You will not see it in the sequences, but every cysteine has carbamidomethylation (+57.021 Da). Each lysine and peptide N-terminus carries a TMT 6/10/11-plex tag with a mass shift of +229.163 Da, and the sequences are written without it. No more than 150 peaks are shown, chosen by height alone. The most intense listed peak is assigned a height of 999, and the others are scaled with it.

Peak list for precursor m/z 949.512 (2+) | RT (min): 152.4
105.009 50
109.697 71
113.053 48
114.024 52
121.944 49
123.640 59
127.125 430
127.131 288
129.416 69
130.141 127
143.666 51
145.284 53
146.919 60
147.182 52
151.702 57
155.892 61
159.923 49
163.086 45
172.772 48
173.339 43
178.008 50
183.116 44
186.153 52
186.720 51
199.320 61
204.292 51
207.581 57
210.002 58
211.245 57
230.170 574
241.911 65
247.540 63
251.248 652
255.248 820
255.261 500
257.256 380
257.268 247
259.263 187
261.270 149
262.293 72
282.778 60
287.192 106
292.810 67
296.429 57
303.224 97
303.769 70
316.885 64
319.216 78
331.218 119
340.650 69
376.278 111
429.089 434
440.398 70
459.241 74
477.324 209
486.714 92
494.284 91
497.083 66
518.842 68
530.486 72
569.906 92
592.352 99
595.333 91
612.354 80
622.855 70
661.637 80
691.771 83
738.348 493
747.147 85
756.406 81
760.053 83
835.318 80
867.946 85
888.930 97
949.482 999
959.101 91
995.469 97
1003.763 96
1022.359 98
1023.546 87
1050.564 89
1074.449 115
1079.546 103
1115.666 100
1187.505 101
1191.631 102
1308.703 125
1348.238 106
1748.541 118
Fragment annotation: 376.278 (y1), 477.324 (y2), 592.352 (y3), 331.218 (b1), 494.284 (b2), 738.348 (b4), 1079.546 (b7), 459.241 (y6-NH3²⁺), 303.224 (a1), 595.333 (a3), 230.170 (tag ion), 127.125 (reporter), 127.131 (reporter), 130.141 (reporter)
Top hit: TYEDLLDNLDTK - 0.90
Modified residues: only the fixed ones; Share of listed intensity explained: 24%; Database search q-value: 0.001; Precursor neutral mass: 1897.009 Da; Order not shown by the fragments: E3-D4, L5-D7, N8-L9

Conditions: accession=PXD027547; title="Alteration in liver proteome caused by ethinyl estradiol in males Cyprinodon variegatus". The material is from Cyprinodon variegatus. Recorded for this sample: run type: fraction series; material: liver; sex: male; TMT mix: 5 ethinyl estradiol 100 ng/L pools and 5 solvent control (DMSO) pools; time: 7 days exposure. The protein sample was treated with trypsin for digestion. Run on LTQ Orbitrap Elite.